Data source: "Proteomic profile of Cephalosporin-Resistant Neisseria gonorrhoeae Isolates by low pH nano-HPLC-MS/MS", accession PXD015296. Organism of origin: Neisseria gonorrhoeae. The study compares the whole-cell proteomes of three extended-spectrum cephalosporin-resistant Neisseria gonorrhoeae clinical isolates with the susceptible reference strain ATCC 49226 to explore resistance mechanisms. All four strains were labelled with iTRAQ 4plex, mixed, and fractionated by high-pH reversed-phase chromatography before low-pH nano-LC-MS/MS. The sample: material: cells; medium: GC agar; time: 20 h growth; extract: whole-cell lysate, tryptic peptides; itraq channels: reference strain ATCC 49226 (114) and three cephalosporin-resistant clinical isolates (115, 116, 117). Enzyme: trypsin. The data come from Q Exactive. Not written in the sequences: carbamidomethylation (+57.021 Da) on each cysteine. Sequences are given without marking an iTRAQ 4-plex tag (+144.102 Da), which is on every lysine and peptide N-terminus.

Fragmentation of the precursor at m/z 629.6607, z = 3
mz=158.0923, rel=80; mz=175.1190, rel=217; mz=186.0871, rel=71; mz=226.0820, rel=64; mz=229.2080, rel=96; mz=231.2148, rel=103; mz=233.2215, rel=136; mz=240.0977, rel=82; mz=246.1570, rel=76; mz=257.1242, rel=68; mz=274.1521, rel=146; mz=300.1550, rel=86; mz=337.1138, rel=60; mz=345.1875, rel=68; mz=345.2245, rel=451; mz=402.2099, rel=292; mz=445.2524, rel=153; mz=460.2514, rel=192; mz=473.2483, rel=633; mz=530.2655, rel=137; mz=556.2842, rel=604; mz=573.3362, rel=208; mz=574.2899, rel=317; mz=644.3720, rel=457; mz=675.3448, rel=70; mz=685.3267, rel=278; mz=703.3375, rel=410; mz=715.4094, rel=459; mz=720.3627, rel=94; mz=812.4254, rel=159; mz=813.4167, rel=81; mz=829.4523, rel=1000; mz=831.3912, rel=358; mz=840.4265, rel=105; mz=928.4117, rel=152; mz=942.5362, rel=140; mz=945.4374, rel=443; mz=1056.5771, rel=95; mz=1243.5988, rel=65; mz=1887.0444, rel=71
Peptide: EAGATEQNINAAIDAVR, almost certain
Mods: only the fixed ones
Calculated mass: 1885.9616 Da
Precursor error: -0.7 ppm
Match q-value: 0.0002
Order not shown by the fragments: A15-V16
Peak annotations:
y1-NH3 158.0923
y1 175.1190
int(NA) 186.0871
a1 246.1570
int(NAA) 257.1242
b1 274.1521
int(AID) 300.1550
b2 345.1875
y3 345.2245
b3 402.2099
a4 445.2524
y4 460.2514
b4 473.2483
b5-H2O 556.2842
y5 573.3362
b5 574.2899
y6 644.3720
a6 675.3448
b6-H2O 685.3267
b6 703.3375
y7 715.4094
y8-NH3 812.4254
y8 829.4523
b7 831.3912
b8-NH3 928.4117
y9 942.5362
b8 945.4374
y10 1056.5771
b11 1243.5988